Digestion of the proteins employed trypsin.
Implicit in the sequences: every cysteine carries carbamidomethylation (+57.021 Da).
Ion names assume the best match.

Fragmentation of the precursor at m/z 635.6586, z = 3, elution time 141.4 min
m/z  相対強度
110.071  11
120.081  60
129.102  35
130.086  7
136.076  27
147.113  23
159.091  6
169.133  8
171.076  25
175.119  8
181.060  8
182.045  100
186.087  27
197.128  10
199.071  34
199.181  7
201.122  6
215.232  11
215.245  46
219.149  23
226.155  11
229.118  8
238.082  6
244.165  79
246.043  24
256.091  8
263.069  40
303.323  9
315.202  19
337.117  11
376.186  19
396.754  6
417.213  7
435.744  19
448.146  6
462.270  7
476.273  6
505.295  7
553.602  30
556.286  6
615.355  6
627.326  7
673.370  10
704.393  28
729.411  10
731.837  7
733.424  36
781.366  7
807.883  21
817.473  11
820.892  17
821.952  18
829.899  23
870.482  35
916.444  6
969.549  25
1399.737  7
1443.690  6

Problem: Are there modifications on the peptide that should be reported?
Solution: Yes, the peptide bears oxidation on M2.

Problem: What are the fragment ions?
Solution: y1 +K = 147.113; y2 +P = 244.165; y3 +A = 315.202; y4 +F = 462.270; y7 +SIA = 733.424; y8 +H = 870.482; y8 2+ = 435.744; y9 +V = 969.549; y11 2+ +FI = 615.355; y13 2+ +ID = 729.411; y15 2+ +GQ = 821.952; b2 +DM[+15.9949] = 263.069; b4 +GQ = 448.146; b13 = 1443.690; y1-H2O = 129.102; y1-NH3 = 130.086; y2-H2O = 226.155; y9-H2O 2+ = 476.273; b2-CH4SO = 199.071; b3-CH4SO = 256.091; int. IDF = 376.186; imm H = 110.071; imm F = 120.081

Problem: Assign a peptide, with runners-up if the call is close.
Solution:
- DM[+15.9949]GQIDFIVHSIAFAPK: almost certain, 99%

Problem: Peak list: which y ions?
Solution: y1, y2, y3, y4, y7, y8, y9, y11, y13 and y15.

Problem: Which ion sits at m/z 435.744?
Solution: m/z 435.744 is assigned as y8 2+, that is, the last 8 residues (HSIAFAPK), charge 2+.

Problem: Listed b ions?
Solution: b2, b4 and b13.

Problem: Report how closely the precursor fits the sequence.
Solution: A theoretical m/z of 635.6573 puts the error at +2.0 ppm.